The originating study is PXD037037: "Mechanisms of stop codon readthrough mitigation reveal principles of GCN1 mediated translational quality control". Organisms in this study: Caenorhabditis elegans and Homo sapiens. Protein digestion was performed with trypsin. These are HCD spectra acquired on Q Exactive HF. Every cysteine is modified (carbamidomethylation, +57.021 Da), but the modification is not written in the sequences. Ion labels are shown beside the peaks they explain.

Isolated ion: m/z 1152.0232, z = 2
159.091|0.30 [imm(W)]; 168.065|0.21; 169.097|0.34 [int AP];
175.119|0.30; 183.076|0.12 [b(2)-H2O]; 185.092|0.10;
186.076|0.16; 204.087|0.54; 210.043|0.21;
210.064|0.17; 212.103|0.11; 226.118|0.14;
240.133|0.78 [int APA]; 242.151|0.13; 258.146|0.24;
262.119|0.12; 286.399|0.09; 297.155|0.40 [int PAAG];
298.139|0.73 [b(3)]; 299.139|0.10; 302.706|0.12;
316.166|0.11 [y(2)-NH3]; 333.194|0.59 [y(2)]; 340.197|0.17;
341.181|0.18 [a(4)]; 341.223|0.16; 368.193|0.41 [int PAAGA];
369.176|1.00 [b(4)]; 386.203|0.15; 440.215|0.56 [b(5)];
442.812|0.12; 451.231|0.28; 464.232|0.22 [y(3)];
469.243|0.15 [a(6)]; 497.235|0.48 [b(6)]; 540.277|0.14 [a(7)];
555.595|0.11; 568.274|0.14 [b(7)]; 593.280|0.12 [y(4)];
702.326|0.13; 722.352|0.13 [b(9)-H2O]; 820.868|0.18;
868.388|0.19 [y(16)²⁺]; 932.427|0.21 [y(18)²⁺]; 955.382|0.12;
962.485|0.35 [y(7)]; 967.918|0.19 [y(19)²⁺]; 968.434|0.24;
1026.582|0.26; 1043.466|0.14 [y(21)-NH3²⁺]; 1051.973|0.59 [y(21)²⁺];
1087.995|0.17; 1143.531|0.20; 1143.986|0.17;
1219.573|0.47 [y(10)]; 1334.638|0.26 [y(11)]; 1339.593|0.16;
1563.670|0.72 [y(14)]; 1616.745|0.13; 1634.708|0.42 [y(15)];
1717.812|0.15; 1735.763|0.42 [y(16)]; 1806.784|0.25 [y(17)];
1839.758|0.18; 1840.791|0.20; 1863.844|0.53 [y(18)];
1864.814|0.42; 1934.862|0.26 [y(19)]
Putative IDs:
  [+42.0106]-SAPAAGATAGGDDAADRNVEMWK	0.99
PTMs: acetylation on the N-terminus; Calculated mass: 2302.0284 Da; Backbone bonds with an ion: 14 of 22; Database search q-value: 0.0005; Protein: Eukaryotic peptide chain release factor subunit 1 (erfa-1, O16520); Species: Caenorhabditis elegans; Order not fixed by the main ion series: S1-A2, G10-D12, A14-D16, R17-V19, W22-K23